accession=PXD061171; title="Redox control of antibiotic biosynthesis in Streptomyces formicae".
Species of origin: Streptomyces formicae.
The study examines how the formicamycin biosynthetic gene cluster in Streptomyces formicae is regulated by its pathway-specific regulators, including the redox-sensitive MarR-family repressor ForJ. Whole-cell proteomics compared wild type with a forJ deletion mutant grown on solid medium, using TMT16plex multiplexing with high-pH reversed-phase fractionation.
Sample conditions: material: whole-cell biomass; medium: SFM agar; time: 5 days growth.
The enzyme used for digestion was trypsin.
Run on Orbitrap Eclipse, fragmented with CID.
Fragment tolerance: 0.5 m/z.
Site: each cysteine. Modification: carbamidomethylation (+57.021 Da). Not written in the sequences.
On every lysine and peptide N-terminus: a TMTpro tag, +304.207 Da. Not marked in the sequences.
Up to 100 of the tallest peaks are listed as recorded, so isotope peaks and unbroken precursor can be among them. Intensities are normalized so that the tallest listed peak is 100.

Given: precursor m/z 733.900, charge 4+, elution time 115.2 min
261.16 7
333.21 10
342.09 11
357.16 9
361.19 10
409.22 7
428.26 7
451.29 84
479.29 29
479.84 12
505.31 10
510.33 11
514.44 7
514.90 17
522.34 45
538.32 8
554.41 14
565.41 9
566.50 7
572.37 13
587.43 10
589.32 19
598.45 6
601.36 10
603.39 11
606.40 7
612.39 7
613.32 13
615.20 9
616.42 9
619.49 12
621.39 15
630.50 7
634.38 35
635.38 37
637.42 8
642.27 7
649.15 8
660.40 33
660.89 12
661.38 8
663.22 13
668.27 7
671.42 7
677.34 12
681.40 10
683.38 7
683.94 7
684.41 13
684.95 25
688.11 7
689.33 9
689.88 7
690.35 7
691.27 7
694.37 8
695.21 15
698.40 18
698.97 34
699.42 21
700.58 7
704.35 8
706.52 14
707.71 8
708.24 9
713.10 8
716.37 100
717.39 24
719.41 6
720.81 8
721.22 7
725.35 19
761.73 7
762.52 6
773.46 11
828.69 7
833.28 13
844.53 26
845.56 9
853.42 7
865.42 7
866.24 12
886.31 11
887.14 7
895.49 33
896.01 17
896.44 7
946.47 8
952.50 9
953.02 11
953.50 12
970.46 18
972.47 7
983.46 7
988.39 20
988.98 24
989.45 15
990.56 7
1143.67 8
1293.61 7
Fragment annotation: [(634.38, "b3"), (895.49, "y17^2"), (660.40, "y6"), (844.53, "b5"), (988.98, "y19^2"), (589.32, "y5"), (572.37, "y5-17 or b8^2"), (773.46, "y7"), (953.02, "y18^2"), (505.31, "a2"), (361.19, "y3"), (845.56, "b5 iso1"), (1143.67, "b8"), (865.42, "b14^2"), (606.40, "a3")]
Suggested sequence: DITPLLADPEAFAALTDTLADLSVR (prob. 90%)
Mods: only the fixed ones
Matched intensity: 18%
Bonds covered: 10 of 24
Protein: Adenine phosphoribosyltransferase (apt, A0A291Q492)
Protein positions: 30-54
Precursor neutral mass: 2931.571 Da